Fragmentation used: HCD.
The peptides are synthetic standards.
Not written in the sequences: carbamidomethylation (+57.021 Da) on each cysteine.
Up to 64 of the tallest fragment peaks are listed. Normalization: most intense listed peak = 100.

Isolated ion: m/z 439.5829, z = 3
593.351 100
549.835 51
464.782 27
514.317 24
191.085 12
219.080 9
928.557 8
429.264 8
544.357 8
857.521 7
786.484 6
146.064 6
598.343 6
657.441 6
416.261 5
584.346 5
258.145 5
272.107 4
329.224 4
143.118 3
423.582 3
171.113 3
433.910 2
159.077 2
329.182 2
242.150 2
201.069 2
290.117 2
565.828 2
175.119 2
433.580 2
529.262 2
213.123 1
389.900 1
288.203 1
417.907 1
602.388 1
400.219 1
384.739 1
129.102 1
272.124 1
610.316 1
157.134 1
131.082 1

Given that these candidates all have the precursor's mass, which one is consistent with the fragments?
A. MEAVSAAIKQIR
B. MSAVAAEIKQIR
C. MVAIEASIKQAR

B

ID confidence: 99%
Peak labels:
ion	m/z
y1	175.119
y2	288.203
y3	416.261
y4	544.357
y5	657.441
y5^2+	329.224
y6	786.484
y7	857.521
y7^2+	429.264
y8	928.557
y8^2+	464.782
y9^2+	514.317
y10^2+	549.835
y11^2+	593.351
b2	219.080
b3	290.117
y6-H2O^2+	384.739
y11-H2O^2+	584.346
b2-H2O	201.069
b3-H2O	272.107
a2	191.085
precursor-H2O^3+	433.580
precursor-NH3^3+	433.910
internal-SA-CO	131.082
internal-AV-CO	143.118
internal-SA	159.077
internal-AV	171.113
internal-QI	242.150
internal-SAV	258.145
internal-AAE	272.124
internal-SAVA	329.182